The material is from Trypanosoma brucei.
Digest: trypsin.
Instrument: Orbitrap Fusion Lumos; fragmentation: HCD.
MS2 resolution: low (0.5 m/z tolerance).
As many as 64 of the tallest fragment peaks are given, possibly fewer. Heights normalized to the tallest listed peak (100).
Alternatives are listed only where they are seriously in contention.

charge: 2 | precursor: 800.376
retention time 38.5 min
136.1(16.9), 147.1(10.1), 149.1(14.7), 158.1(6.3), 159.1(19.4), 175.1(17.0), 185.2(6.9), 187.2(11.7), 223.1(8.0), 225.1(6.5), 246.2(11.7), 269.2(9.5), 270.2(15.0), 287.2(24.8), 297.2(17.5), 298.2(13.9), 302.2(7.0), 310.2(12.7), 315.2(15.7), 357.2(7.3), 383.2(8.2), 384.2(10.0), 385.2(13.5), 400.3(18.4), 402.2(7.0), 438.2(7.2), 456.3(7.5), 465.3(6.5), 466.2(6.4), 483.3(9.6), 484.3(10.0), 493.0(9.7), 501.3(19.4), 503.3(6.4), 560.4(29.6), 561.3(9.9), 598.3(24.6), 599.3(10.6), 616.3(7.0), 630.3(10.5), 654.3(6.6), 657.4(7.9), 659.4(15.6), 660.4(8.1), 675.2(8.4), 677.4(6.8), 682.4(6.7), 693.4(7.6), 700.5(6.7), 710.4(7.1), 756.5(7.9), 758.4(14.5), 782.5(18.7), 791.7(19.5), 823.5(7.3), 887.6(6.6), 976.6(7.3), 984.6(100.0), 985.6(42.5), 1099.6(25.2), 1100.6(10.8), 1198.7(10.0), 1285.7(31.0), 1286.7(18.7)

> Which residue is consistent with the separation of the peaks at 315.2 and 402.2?
The residue mass of serine (S) is 87.0, which matches the gap of 87.0.

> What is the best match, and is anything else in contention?
* QWSVDPEQETPQR	near certain

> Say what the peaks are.
175.1 y1+, 400.3 y3+, 630.3 y5+, 758.4 y6+, 887.6 y7+, 984.6 y8+, 493.0 y8++, 1099.6 y9+, 1198.7 y10+, 1285.7 y11+, 315.2 b2+, 402.2 b3+, 616.3 b5+, 158.1 y1-NH3+, 383.2 y3-NH3+, 297.2 b2-H2O+, 384.2 b3-H2O+, 385.2 b3-NH3+, 598.3 b5-H2O+, 287.2 a2+, 483.3 b4-H2O+ or y4-H2O+, 484.3 b4-NH3+ or y4-NH3+, 501.3 b4+ or y4+, 791.7 prec-H2O++, 159.1 immonium W, 985.6 y8+ isotope, 1100.6 y9+ isotope, 1286.7 y11+ isotope

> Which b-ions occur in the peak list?
b2, b3 and b5.

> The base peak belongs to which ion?
For m/z 984.6, the assignment is y8+: the last 8 residues (PEQETPQR), charge 1+.

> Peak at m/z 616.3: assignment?
At m/z 616.3: b5+, corresponding to the first 5 residues (QWSVD), charge 1+.